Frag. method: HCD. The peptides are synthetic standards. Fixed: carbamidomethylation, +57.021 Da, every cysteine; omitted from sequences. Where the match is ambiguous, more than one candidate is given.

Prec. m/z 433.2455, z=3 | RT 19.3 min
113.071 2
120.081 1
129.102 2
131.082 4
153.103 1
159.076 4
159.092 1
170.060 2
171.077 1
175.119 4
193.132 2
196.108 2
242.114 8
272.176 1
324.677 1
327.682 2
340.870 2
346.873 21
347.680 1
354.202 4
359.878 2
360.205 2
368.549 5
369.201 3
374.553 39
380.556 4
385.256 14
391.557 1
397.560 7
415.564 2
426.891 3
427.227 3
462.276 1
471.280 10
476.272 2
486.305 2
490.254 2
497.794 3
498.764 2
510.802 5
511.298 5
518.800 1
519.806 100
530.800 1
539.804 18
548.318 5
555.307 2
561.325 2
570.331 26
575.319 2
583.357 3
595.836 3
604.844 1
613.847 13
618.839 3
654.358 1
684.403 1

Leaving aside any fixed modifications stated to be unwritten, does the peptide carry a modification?
No.

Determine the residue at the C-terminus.
Arginine (R)

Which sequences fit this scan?
ASTPTRTPTPLR (99%)

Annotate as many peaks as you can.
519.806: y_9++, 570.331: y_10++, 346.873: y_9+++, 385.256: y_3, 613.847: y_11++, 471.280: y_8++, 242.114: b_3-H2O, 511.298: y_9-NH3++, 510.802: y_9-H2O++, 175.119: y_1, 380.556: y_10+++, 159.076: b_2, 131.082: a_2, 583.357: y_5, 193.132: y_3++, 561.325: y_10-H2O++, 486.305: y_4, 604.844: y_11-H2O++, 462.276: y_8-H2O++, 654.358: int(PTRTPT), 684.403: y_6